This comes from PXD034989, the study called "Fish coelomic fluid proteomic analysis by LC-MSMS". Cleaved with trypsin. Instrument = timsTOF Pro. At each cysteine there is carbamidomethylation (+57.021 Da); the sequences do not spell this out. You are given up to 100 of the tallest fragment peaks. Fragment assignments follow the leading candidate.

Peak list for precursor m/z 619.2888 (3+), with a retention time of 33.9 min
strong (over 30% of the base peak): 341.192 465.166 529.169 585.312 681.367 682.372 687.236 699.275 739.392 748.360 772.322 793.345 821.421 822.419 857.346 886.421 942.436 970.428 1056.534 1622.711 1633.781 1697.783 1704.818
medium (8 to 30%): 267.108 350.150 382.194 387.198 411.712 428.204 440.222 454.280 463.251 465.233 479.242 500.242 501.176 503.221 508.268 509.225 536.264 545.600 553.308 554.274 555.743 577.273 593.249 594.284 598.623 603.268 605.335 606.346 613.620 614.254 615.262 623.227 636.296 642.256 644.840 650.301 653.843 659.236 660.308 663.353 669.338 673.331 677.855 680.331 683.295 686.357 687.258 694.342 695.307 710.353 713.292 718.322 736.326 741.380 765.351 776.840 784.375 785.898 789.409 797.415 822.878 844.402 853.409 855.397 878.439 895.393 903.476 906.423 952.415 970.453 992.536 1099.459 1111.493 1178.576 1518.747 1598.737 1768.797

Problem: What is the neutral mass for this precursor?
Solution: It is 1854.845 Da, since (m/z − 1.00728) × 3 gives that value.

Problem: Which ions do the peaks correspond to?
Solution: y3 (341.192), y4 (454.280), y5 (585.312), y6 (682.372), y7 (739.392), y8 (886.421), y10 (1056.534), y12 2+ (653.843), y15 (1697.783), y16 (1768.797), b6 (687.236), b8 (857.346), b9 (970.428), y10-CH4SO (992.536), y14-CH4SO (1518.747), y15-CH4SO (1633.781), y16-CH4SO (1704.818), b7-CH4SO (736.326), b8-CH4SO (793.345), b9-H2O (952.415), b10-H2O (1099.459), a9 (942.436), p-NH3 3+ (613.620), internal MIH (382.194), internal PMIH (479.242), internal DM(+15.99)EH (529.169), internal PMIHG (536.264)

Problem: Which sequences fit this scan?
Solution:
#1 SADM(+15.99)EHLGIM(+15.99)GPMIHGK | near certain

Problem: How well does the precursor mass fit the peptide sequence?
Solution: The calculated m/z is 619.2882, so the error is +1.0 ppm.

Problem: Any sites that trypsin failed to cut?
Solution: It has none.

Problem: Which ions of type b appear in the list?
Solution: b6, b8 and b9.

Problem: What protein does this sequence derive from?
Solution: ferroxidase (LOC109053366, A0A9Q9XP81, Cyprinus carpio), residues 813 to 829 (shared; other genes: 19).